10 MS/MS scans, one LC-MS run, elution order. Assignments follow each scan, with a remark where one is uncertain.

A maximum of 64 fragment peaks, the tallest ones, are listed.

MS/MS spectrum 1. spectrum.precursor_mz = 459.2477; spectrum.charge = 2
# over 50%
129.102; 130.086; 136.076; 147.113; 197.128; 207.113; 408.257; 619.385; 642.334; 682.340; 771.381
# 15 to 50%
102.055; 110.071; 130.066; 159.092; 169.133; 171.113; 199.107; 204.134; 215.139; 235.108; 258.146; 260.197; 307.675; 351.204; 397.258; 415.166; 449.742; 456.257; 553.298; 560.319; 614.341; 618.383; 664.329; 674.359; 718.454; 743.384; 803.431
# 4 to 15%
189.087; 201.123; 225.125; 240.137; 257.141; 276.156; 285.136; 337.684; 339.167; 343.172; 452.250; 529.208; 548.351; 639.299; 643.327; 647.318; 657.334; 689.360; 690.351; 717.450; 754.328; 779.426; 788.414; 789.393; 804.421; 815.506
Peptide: ARDLWEK
Estimated confidence: moderate, 80%
Fragment ions: 102.055 immonium E, 129.102 y1-H2O, 130.086 y1-NH3, 147.113 y1, 159.092 immonium W, 258.146 y2-H2O, 276.156 y2, 343.172 b3, 456.257 b4, 614.341 a5, 642.334 b5, 690.351 y5, 743.384 a6, 771.381 b6
Apparently also in the isolation window: AYETTFGK, charge 2, m/z 458.73; its peaks: 204.134 y2, 235.108 b2, 351.204 y3, 452.250 y4, 553.298 y5, 682.340 y6

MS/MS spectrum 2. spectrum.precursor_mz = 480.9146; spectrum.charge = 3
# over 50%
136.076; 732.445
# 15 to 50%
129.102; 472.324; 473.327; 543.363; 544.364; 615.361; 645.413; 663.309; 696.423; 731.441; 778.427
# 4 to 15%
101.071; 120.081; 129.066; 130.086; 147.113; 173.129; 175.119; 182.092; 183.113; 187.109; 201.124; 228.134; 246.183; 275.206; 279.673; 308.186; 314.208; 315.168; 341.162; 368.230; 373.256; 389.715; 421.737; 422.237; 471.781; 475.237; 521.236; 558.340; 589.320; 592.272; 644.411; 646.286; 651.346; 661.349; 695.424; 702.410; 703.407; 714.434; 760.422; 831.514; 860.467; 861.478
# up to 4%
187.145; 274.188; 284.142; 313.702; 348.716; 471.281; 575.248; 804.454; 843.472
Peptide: NYKDPTWFNKK
Estimated confidence: low, 50%
Fragment ions: 120.081 immonium F, 129.102 y1-H2O, 130.086 y1-NH3, 136.076 immonium Y, 147.113 y1, 275.206 y2, 475.237 prec-NH3^3, 521.236 b4, 575.248 b9-NH3^2
Apparently also in the isolation window: GAVSTAVVVR, charge 2, m/z 479.79; its peaks: 129.066 b2, 175.119 y1, 228.134 b3, 274.188 y2, 315.168 b4, 373.256 y3, 472.324 y4, 543.363 y5, 644.411 y6, 731.441 y7

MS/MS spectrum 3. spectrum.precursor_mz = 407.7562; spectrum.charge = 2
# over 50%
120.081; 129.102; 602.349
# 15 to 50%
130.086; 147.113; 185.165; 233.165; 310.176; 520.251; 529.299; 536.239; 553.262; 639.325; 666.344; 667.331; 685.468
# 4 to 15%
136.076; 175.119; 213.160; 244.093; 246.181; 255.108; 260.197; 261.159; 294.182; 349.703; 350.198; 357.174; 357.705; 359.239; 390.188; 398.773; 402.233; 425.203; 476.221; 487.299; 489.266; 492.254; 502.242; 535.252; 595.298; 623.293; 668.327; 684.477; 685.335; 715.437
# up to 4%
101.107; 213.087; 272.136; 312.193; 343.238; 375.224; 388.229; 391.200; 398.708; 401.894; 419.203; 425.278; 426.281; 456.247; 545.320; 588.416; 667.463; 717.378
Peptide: VILNEVK
Estimated confidence: low, 50%
Lower-ranked matches: VILNDIK (low, 45%)
Another sequence also explains some of the peaks.
Fragment ions, assuming the first: 101.107 immonium K, 129.102 y1-H2O, 130.086 y1-NH3, 147.113 y1, 185.165 a2, 213.160 b2, 246.181 y2, 349.703 y6-NH3^2, 357.174 int(LNE), 375.224 y3, 456.247 int(LNEV), 489.266 y4, 602.349 y5, 715.437 y6

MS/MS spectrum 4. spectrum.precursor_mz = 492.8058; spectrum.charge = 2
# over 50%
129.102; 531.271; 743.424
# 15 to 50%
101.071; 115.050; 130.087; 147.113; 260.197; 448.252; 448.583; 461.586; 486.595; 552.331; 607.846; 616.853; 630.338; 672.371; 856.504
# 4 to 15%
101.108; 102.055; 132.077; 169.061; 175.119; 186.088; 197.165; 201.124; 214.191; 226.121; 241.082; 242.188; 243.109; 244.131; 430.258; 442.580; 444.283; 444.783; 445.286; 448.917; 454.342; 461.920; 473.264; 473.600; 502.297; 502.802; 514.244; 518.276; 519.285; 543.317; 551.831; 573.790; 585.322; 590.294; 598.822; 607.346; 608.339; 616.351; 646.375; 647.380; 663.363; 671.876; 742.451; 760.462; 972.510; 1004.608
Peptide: KIIVPMAGR
Estimated confidence: high, 90%
Modified residues: none; Mass error: +2.1 ppm; Bonds covered: 5 of 8; Species: Cellulophaga lytica
Fragment ions: 101.108 a1, 175.119 y1, 214.191 a2, 242.188 b2, 454.342 b4, 514.244 y5-NH3, 531.271 y5, 630.338 y6, 743.424 y7, 856.504 y8

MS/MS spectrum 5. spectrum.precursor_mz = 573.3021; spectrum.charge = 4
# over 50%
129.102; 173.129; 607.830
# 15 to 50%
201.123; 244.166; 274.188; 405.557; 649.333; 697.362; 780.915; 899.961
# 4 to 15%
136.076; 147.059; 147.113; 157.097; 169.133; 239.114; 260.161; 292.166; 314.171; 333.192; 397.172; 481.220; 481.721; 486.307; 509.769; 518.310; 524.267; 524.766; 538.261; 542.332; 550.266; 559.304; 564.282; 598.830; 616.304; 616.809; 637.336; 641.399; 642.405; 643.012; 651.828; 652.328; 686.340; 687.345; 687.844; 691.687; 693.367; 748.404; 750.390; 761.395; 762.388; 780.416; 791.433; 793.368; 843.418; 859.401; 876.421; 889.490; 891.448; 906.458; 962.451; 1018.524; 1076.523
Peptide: unidentified

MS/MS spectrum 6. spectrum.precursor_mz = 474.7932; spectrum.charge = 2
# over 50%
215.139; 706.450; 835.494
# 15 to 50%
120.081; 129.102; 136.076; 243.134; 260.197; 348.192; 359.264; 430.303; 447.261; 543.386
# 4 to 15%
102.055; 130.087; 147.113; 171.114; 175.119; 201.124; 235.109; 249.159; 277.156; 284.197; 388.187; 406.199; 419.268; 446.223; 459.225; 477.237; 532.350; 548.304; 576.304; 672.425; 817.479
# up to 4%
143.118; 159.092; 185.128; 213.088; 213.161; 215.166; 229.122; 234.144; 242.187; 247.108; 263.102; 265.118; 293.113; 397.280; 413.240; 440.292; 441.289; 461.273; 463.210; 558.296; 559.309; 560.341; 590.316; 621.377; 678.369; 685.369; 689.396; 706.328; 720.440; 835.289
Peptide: no peptide assigned

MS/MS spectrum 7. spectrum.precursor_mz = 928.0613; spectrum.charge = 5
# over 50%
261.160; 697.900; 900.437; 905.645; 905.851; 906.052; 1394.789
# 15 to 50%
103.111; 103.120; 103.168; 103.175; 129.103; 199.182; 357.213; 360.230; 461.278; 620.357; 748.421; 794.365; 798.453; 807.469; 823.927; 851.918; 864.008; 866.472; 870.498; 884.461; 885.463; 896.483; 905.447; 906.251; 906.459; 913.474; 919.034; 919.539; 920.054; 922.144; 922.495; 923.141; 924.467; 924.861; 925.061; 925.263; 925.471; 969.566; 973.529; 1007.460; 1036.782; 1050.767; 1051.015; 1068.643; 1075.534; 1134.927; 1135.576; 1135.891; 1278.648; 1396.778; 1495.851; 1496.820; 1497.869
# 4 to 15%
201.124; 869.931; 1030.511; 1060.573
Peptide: no confident match

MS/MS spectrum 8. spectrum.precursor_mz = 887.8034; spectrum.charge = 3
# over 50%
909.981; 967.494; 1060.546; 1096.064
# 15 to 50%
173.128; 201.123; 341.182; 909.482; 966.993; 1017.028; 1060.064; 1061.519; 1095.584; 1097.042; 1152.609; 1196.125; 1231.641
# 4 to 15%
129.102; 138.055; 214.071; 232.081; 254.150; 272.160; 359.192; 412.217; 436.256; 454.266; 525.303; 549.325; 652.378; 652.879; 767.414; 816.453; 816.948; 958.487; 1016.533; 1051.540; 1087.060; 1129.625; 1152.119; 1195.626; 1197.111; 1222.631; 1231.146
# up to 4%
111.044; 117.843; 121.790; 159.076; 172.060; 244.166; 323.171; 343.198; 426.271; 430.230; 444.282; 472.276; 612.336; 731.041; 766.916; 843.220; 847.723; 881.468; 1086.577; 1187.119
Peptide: no reliable match

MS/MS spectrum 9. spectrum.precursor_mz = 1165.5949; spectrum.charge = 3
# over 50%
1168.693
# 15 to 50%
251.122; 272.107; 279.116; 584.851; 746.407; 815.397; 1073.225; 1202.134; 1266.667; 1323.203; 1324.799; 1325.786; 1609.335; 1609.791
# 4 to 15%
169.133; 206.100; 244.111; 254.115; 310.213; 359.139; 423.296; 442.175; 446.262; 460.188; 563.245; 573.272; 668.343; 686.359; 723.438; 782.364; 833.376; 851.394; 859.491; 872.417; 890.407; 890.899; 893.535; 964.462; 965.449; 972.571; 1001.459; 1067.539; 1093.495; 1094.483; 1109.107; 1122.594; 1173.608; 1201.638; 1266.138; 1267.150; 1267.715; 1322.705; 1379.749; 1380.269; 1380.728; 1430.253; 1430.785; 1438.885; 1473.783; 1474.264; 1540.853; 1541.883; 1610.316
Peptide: not identified

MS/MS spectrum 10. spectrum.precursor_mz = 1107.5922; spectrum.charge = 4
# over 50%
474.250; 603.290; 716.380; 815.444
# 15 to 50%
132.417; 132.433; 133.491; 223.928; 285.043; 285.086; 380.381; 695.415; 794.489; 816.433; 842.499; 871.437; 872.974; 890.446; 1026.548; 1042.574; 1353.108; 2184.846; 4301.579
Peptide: FIPKENILVLTNESYNDLVLEQLPMLTQEQVVLEPAMR
Estimated confidence: low, 60%
Fragment ions: 474.250 y4, 603.290 y5, 716.380 y6, 815.444 y7, 871.437 y15^2, 872.974 b15-NH3^2, 1042.574 y9

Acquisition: Species listed for the study: Cellulophaga lytica and Pseudosulfitobacter pseudonitzschiae. The protease used was trypsin. The peptide ions were fragmented by HCD; the mass spectrometer was Orbitrap Exploris 480.